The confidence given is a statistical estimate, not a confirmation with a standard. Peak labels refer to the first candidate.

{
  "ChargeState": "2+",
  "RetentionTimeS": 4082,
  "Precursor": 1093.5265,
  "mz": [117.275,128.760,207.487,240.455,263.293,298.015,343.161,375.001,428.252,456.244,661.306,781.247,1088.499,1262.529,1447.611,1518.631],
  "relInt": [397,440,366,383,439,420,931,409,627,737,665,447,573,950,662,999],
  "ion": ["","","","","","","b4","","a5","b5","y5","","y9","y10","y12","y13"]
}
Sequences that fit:
1. DLGGIVLANAC[Propionamide]GPC[Carbamidomethyl]IGQWDR, tentative, 40%

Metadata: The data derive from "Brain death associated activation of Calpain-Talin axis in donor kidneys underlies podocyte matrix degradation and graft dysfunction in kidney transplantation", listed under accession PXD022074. The biological source of the sample is Homo sapiens. Experimental condition: run type: fraction series; material: kidney cortex biopsy, pooled; fraction: gel slice 09. The proteins had been digested by trypsin. For these measurements the instrument was Q Exactive HF.